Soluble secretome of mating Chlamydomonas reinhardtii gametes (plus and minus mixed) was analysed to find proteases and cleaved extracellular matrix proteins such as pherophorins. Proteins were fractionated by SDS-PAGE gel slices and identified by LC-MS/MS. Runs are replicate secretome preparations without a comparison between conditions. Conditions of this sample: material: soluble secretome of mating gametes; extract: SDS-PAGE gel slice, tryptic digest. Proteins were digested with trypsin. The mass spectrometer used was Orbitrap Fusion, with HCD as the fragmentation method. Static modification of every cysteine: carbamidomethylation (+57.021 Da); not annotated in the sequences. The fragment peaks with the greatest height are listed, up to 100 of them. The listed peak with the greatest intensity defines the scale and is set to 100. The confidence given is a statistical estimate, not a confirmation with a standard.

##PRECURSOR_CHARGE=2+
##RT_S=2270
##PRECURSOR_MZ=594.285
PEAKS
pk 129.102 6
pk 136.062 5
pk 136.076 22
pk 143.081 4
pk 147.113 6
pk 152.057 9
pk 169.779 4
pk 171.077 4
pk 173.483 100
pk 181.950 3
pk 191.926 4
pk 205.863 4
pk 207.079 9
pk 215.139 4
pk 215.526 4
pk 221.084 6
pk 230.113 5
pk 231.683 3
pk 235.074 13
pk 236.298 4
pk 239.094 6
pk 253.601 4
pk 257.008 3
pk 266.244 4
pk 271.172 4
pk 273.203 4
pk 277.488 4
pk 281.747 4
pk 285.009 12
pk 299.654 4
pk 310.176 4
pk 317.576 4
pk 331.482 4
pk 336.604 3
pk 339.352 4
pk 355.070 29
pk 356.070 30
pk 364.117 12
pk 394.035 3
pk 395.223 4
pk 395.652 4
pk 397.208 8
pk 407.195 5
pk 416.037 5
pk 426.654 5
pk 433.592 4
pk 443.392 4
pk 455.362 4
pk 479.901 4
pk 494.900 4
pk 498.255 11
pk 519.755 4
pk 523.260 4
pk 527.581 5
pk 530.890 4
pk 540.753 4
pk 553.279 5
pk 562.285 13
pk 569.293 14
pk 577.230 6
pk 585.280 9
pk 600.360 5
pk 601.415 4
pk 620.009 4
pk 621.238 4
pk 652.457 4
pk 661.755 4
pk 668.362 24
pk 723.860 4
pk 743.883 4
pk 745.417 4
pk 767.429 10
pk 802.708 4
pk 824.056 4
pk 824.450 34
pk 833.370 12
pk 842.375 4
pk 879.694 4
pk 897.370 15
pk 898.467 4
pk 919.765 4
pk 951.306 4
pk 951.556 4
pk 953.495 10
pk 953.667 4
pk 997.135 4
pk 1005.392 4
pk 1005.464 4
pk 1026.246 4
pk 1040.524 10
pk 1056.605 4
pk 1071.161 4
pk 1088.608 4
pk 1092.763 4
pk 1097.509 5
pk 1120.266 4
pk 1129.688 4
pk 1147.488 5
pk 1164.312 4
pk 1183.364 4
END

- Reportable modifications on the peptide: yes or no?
  Yes, report oxidation on M1.

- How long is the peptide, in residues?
  It contains 11 residues.

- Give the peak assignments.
  147.113  y1+ +K
310.176  y2+ +Y
397.208  y3+ +S
498.255  y4+ +T
569.293  y5+ +A
668.362  y6+ +V
767.429  y7+ +V
824.450  y8+ +G
953.495  y9+ +E
1040.524  y10+ +S
235.074  b2+ +M[Oxidation]S
364.117  b3+ +E
129.102  y1-H2O+
171.077  b2-CH4SO+
207.079  a2+
562.285  precursor-CH4SO++
585.280  precursor-H2O++
136.076  Y immonium

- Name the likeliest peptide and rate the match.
  M[Oxidation]SEGVVATSYK [0.99]